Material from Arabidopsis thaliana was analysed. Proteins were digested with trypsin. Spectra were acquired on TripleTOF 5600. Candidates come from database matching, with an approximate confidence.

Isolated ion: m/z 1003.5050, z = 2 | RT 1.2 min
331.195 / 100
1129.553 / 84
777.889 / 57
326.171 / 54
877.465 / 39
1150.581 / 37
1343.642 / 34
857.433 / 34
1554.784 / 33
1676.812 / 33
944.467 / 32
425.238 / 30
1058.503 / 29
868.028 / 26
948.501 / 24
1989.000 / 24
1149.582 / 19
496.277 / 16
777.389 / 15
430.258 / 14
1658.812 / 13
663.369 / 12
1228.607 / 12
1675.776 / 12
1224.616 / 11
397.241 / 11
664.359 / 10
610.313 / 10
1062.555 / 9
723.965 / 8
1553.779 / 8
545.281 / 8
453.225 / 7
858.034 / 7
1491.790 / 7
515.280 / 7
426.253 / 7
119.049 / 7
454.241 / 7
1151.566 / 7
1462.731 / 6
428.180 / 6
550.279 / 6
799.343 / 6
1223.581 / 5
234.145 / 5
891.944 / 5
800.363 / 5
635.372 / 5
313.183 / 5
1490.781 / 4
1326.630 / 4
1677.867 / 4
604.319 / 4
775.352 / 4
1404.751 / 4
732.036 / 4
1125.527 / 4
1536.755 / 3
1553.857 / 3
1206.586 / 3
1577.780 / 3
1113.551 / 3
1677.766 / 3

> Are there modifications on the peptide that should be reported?
Yes: cyclisation to pyroglutamate on the N-terminus.

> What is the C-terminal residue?
Residue: lysine (K).

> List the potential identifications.
(-17.03)-QIDLPLDVANSPNTDVPSK
Chance of being right: 99%

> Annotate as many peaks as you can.
  331.20 y3
  1129.55 y11
  326.17 internal DLP
  877.47 b8
  1343.64 y13
  857.43 y8
  944.47 y9
  425.24 internal PLDV
  1058.50 y10
  948.50 b9
  1149.58 b11
  496.28 internal PLDVA
  777.39 y15^2
  430.26 y4
  1658.81 b16-NH3
  663.37 b6
  1228.61 y12
  610.31 internal PLDVAN
  1062.56 b10
  1553.78 y15
  428.18 internal PNTD
  550.28 b5
  234.15 y2
  635.37 a6
  313.18 y3-H2O
  1326.63 y13-NH3
  1536.76 y15-NH3

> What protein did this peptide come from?
Transcription regulator (NOT1, F4HVV6), residues 1248 to 1266 (shared; other genes: 4).

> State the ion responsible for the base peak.
m/z 331.195: y3, the last 3 residues (PSK), charge 1+.

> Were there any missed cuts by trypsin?
None present.

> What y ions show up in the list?
y2, y3, y4, y8, y9, y10, y11, y12, y13 and y15.